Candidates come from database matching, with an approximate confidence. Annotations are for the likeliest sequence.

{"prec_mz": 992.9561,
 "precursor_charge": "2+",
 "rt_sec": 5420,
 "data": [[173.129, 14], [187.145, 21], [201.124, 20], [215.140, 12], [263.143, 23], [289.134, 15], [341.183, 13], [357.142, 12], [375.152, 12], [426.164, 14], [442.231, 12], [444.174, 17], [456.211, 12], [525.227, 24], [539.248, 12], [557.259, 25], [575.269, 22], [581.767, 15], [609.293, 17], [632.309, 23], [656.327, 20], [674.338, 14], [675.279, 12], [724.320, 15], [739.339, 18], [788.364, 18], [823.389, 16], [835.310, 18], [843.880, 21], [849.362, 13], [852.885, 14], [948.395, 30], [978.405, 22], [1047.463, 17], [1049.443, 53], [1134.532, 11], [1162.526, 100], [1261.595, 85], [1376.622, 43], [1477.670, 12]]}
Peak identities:
263.143  y2 +LM
609.293  y6
724.320  y7 +D
823.389  y8 +V
215.140  b2 +TL
632.309  b5 +C[Carbamidomethyl]KE
849.362  b7 +GC[Carbamidomethyl]
978.405  b8 +E
1049.443  b9 +A
525.227  b9(2+)
1162.526  b10 +I
581.767  b10(2+)
1261.595  b11 +V
1376.622  b12 +D
1477.670  b13 +T
739.339  b13(2+)
852.885  b16-H2O(2+)
187.145  a2
1134.532  a10
173.129  SL-CO internal
201.124  SL internal
289.134  C[Carbamidomethyl]K internal
375.152  DTGT internal
Hits: {"TLC[Carbamidomethyl]KEGC[Carbamidomethyl]EAIVDTGTSLM": "firm"}
PTMs: carbamidomethylation on C3 and carbamidomethylation on C7
Explained intensity: 68%
Backbone bonds with an ion: 10 of 17
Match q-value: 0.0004
Source protein: Cathepsin D (CTSD, P07339)
Residues: 284-301
Taxon: Homo sapiens
Residues whose order the peaks leave open: T1-L2, C3-E5, G6-C7, G14-S16, L17-M18

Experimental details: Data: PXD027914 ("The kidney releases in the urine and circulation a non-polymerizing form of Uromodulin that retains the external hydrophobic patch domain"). Derived from Homo sapiens. The sample: method: Orbitrap Fusion Lumos, chymotrypsin digest, EThcD. The digest was prepared with chymotrypsin. Fragmentation mode: HCD.